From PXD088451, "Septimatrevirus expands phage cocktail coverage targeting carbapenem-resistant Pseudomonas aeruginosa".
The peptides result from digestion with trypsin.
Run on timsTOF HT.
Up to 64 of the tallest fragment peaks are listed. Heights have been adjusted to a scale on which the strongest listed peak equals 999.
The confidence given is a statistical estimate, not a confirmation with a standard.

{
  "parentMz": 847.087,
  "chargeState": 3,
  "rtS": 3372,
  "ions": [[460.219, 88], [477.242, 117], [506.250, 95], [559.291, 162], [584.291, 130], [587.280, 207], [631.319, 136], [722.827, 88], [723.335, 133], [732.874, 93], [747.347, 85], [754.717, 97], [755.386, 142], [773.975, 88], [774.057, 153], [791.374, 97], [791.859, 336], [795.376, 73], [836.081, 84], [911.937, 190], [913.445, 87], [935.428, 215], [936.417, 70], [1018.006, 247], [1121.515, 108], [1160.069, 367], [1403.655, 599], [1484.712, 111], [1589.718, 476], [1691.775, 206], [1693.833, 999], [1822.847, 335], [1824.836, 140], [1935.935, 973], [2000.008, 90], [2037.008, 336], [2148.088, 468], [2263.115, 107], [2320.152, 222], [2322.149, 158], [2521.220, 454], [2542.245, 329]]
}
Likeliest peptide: GYGNLVIIQHGTSYTSTYAHNSR (probable)
Formula: C111H167N33O36
Calculated mass: 2538.2251 Da
Labelled peaks: 584.291 y5; 587.280 b6-NH3; 722.827 y13^2; 723.335 y13^2 iso1; 747.347 y6; 754.717 y20^3; 911.937 y16^2; 935.428 y8; 1018.006 y18^2; 1160.069 y21^2; 1822.847 y16; 1935.935 y17; 2148.088 y19